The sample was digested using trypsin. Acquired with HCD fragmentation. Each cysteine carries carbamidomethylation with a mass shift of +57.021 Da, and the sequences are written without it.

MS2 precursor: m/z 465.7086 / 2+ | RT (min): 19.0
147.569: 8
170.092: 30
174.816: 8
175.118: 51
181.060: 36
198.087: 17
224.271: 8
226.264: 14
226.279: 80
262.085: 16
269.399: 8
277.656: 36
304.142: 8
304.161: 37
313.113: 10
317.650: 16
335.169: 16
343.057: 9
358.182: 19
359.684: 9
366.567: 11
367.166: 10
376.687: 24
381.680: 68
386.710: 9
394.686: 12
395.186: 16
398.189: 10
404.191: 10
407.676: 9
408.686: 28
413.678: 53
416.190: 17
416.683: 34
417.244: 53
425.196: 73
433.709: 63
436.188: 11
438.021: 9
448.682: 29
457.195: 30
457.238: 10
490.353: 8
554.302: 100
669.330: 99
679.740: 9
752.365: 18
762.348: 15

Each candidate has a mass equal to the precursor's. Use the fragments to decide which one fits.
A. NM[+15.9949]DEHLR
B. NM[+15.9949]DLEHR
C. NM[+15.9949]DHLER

Answer: C
Counting the matched b and y ions gives 7 for A, 7 for B and 9 for C.

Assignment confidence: 0.99
Fragment assignments:
mz,ion
175.118,y1
304.161,y2
417.244,y3
554.302,y4
277.656,y4++
669.330,y5
335.169,y5++
408.686,y6++
262.085,b2
752.365,y6-CH4SO
376.687,y6-CH4SO++
198.087,b2-CH4SO
313.113,b3-CH4SO
433.709,p-CH4SO++
457.195,p-NH3++